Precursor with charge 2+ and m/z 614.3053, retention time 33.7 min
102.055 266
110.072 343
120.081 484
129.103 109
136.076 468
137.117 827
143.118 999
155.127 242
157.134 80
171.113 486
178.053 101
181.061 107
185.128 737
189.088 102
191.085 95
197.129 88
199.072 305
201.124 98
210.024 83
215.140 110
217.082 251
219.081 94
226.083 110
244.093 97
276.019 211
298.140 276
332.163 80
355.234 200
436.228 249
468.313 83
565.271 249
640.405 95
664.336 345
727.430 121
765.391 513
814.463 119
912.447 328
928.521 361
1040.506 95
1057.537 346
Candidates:
1) ESVFTVEGGHR(+10) (prob. 99%)
Molecular formula: C46[13C]6H80N12[15N]4O18
Share of listed intensity explained: 46%
Backbone bonds with an ion: 7 of 10
Precursor neutral mass: 1226.596 Da
Order not fixed by the main ion series: E1-S2, G8-H10
Peaks accounted for:
ion	m/z
a1	102.055
immonium H	110.072
immonium F	120.081
y1	185.128
a2	189.088
b2-18	199.072
int TV	201.124
b2	217.082
int EGG-18	226.083
int EGG	244.093
b3-18	298.140
y4	436.228
y5	565.271
y6	664.336
y7	765.391
y8	912.447

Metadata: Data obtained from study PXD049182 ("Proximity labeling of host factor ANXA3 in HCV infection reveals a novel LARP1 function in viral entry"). For digestion, trypsin was used. Data were collected with HCD fragmentation on Q Exactive.